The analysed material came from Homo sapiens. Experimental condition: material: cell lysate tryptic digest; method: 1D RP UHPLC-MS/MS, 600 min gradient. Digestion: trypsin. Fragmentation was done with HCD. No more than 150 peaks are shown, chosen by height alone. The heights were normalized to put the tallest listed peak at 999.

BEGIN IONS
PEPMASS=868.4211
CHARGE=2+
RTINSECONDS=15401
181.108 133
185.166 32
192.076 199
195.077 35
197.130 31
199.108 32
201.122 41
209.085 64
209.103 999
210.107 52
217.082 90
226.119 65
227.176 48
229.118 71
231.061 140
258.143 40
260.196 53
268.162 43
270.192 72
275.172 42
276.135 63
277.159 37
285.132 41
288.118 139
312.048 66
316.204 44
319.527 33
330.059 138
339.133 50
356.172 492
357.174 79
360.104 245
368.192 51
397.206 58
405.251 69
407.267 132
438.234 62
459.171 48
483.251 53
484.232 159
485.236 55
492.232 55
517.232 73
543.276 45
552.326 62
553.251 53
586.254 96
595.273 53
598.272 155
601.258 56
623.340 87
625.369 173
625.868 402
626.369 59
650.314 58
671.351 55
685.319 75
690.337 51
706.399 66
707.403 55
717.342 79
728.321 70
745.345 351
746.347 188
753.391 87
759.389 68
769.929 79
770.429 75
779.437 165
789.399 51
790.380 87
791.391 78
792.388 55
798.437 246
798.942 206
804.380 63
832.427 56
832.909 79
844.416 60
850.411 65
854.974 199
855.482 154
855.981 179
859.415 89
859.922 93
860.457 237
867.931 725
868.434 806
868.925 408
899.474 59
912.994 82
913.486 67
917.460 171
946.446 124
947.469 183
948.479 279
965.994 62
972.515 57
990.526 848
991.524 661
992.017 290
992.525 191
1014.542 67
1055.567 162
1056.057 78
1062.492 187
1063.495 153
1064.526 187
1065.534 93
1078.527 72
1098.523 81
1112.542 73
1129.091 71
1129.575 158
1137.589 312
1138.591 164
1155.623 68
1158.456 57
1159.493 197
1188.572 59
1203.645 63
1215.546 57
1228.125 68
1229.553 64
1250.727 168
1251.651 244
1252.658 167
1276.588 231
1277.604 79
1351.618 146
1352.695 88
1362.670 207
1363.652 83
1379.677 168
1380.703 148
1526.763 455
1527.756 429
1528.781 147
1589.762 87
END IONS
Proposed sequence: AHFQNFPNGVTDFIK isolated at M+1
How sure: 0.90
Calculated mass: 1733.8526 Da | Matched intensity: 47% | Protein match: Transportin-1 (TNPO1, Q92973) | Organism: Homo sapiens
Assigned peaks: 209.10 b2, 990.53 y9, 868.43 parent++ 13C, 867.93 parent++, 991.52 y9 13C, 356.17 b3, 1526.76 y13, 1527.76 y13 13C, 745.35 b6, 1137.59 y10, 1251.65 y11, 1362.67 y12-NH3, 992.53 y9 13C2, 746.35 b6 13C, 1379.68 y12, 1252.66 y11 13C, 779.44 y7, 1138.59 y10 13C, 484.23 b4, 598.27 b5, 181.11 a2, 407.27 y3, 859.92 parent-NH3++ 13C, 859.42 parent-NH3++, 623.34 y5, 357.17 b3 13C, 717.34 a6, 1112.54 b10, 728.32 b6-NH3, 438.23 y8-H2O++, 972.52 y9-H2O, 832.43 y14++, 485.24 b4 13C, 260.20 y2, 210.11 b2 13C, 368.19 internal-PNGV, 258.14 internal-GVT